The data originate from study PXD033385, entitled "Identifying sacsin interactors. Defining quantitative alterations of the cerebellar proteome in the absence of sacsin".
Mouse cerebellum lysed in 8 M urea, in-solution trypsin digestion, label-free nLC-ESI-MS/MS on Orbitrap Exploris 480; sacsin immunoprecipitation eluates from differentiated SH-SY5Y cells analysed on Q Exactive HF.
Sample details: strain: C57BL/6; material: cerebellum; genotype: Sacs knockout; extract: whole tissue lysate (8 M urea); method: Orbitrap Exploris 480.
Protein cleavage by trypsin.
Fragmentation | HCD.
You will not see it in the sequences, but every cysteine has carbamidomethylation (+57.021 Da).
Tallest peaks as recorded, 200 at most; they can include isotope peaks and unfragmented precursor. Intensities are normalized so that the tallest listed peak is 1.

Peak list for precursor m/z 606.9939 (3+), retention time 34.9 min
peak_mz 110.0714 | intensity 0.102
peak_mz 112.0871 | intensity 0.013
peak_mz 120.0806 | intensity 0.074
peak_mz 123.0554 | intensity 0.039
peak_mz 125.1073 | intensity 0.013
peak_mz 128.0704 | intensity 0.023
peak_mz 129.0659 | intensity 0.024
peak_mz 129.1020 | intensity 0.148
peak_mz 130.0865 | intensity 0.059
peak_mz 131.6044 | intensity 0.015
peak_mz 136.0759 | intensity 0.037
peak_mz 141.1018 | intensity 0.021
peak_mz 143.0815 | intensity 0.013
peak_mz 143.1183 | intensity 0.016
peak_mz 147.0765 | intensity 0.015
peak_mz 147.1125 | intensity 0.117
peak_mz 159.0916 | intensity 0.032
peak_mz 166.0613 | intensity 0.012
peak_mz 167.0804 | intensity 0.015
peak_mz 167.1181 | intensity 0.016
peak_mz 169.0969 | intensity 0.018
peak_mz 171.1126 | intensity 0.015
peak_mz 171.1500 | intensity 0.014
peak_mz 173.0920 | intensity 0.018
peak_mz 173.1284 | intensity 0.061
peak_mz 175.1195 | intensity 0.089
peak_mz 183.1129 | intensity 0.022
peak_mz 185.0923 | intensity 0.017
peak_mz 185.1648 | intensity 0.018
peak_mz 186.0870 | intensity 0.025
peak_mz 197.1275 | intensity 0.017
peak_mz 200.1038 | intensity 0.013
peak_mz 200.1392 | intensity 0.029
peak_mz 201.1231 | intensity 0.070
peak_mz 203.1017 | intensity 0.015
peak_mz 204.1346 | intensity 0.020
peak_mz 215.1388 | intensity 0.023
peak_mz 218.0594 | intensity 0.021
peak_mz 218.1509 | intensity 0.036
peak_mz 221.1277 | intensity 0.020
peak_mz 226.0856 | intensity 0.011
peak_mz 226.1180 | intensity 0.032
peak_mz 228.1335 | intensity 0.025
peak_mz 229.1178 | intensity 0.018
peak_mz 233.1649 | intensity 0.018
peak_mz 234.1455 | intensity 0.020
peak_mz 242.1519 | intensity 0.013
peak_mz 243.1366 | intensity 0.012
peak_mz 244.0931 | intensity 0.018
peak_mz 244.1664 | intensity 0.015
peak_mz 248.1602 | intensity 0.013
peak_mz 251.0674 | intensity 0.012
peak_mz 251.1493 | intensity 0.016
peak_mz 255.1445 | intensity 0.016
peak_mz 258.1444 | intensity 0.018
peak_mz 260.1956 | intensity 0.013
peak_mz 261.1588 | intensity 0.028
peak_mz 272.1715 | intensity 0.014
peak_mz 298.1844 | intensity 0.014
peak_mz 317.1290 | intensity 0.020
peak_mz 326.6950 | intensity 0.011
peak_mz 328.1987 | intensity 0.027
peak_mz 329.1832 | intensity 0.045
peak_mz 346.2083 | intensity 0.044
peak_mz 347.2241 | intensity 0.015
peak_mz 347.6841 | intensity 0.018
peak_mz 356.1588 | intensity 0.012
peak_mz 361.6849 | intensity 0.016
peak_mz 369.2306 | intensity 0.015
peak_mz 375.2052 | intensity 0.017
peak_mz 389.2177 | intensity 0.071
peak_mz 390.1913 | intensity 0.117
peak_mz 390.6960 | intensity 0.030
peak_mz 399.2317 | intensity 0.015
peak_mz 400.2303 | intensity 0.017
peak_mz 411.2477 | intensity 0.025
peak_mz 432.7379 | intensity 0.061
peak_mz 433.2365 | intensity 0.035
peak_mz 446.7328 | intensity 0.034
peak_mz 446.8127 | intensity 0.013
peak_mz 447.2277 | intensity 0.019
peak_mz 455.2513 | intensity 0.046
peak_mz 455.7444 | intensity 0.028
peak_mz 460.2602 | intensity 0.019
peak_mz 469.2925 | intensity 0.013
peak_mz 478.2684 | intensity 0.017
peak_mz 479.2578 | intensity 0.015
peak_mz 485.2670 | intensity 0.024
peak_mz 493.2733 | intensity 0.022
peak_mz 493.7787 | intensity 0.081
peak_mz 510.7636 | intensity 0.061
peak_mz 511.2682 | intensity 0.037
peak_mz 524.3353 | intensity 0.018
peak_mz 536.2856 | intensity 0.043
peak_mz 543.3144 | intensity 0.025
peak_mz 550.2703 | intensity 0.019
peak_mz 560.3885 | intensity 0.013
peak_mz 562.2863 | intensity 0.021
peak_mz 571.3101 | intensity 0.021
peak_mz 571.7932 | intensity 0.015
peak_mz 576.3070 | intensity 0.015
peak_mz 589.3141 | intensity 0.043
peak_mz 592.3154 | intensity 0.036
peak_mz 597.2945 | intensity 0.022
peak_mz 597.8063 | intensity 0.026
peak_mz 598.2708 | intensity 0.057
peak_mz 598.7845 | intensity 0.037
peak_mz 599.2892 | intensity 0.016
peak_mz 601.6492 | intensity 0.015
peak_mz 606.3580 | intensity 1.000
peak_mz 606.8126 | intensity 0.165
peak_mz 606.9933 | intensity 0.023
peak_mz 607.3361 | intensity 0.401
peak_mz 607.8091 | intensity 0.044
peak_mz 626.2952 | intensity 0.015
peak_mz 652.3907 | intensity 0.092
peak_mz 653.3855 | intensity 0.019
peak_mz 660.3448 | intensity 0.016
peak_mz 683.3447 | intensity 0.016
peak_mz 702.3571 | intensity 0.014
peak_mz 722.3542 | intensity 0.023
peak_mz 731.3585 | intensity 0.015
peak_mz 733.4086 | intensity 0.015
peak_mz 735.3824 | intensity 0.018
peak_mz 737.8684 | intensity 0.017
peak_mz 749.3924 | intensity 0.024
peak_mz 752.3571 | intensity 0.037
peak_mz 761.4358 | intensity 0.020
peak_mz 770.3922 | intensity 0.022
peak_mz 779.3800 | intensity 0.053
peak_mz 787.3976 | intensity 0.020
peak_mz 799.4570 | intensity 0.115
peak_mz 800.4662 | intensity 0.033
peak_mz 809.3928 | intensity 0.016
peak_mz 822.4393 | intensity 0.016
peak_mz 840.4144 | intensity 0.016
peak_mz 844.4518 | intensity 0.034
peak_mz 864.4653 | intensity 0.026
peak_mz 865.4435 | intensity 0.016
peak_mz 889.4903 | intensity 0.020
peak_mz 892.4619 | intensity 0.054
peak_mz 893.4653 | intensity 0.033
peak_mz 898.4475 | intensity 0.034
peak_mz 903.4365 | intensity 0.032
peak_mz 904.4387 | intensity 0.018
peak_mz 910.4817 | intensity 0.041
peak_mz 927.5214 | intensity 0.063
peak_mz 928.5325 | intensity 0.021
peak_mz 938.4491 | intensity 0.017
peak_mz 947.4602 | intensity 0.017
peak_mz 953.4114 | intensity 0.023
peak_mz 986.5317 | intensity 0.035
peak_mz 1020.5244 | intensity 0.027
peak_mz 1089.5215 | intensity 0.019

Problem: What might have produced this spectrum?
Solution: RLEHGEGLQFGAIHVR - 99%

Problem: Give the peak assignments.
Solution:
175.1195,y1
411.2477,y3
524.3353,y4
298.1844,y5 2+
652.3907,y6
326.6950,y6 2+
799.4570,y7
400.2303,y7 2+
927.5214,y8
399.2317,b3
536.2856,b4
722.3542,b6
361.6849,b6 2+
779.3800,b7
390.1913,b7 2+
892.4619,b8
446.7328,b8 2+
1020.5244,b9
510.7636,b9 2+
910.4817,y8-NH3
455.7444,y8-NH3 2+
702.3571,y13-NH3 2+
864.4653,a8
606.9933,prec 3+
242.1519,internal GAI
244.0931,internal GEG
389.2177,internal LQF
110.0714,H immonium
112.0871,R-NH3 immonium
120.0806,F immonium
390.6960,b7 2+ isotope
511.2682,b9 2+ isotope
800.4662,y7 isotope
893.4653,b8 isotope
928.5325,y8 isotope

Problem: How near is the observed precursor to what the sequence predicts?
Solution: Using the theoretical m/z of 606.9956, one obtains an error of -2.8 ppm.

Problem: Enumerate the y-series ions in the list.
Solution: y1, y3, y4, y5, y6, y7 and y8.